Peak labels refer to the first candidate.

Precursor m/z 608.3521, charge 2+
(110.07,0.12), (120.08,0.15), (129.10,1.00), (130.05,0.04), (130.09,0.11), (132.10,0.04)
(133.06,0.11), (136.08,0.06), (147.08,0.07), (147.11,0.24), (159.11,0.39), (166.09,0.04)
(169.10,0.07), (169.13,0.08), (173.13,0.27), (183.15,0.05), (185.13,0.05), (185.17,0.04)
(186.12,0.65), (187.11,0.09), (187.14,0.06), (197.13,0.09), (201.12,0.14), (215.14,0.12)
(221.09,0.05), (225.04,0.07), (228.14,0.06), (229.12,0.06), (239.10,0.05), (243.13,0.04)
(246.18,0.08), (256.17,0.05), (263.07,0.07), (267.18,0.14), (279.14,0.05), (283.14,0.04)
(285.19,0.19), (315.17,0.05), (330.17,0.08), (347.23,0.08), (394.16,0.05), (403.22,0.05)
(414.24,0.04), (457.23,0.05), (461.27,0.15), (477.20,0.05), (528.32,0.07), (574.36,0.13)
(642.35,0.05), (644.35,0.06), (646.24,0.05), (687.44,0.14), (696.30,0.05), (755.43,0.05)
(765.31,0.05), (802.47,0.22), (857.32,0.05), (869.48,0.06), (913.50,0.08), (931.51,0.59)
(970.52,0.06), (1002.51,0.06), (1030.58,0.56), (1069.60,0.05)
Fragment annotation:
147.11  y(1) +K
246.18  y(2) +V
347.23  y(3) +T
461.27  y(4) +N
574.36  y(5) +I
687.44  y(6) +L
802.47  y(7) +D
931.51  y(8) +E
1030.58  y(9) +V
186.12  b(2) +GK
285.19  b(3) +V
414.24  b(4) +E
642.35  b(6) +DL
755.43  b(7) +I
869.48  b(8) +N
970.52  b(9) +T
1069.60  b(10) +V
129.10  y(1)-H2O
130.09  y(1)-NH3
913.50  y(8)-H2O
169.10  b(2)-NH3
267.18  b(3)-H2O
173.13  int. TV-CO
201.12  int. TV
228.14  int. IN
229.12  int. VE
315.17  int. NTV
457.23  int. VEDL
Suggested sequence: GKVEDLINTVK (99%)
Theoretical neutral mass: 1214.6871 Da | Intensity explained: 67% | Precursor neutral mass: 1214.690 Da | Stretches of unproven order: G1-K2

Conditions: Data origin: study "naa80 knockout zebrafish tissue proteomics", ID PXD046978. The biological source of the sample is Danio rerio. Sample conditions: material: gut; genotype: wild type. The proteins were cleaved with trypsin. Spectra were acquired by HCD fragmentation; the instrument was Orbitrap Exploris 480.